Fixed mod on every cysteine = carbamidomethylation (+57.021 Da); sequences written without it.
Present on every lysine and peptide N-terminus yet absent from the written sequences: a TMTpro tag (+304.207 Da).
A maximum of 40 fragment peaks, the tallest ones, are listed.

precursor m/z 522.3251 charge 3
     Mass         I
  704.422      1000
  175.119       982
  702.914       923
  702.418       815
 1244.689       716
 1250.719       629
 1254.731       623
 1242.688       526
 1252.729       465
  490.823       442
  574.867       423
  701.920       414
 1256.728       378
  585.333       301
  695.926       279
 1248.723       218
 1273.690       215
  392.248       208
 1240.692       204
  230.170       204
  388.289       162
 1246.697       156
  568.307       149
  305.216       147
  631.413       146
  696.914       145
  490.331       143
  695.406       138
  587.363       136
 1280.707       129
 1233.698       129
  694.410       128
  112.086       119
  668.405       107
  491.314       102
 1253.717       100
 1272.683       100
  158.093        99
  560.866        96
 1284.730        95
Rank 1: SVGKPALER
Probability: 0.99
Modifications: only the fixed ones
Chemical formula: C57[13C]14H123N15[15N]4O19
Calculated monoisotopic mass: 1563.9594 Da
Error: -3.8 ppm
Matched intensity: 28%
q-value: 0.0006
Precursor neutral mass: 1563.953 Da
Fragment ions: y1 = 175.12, b4^2+ = 490.82, b6^2+ = 574.87, y5 = 585.33, b8^2+ = 695.93, b1 = 392.25, y5-NH3 = 568.31, intact tag = 305.22, b7^2+ = 631.41, y8^2+ = 587.36, imm(R-NH3) = 112.09, b2 = 491.31, y1-NH3 = 158.09

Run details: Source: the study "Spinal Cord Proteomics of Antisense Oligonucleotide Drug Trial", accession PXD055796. The sample was obtained from Homo sapiens. Digestion was done with trypsin. Measured on Orbitrap Astral (HCD).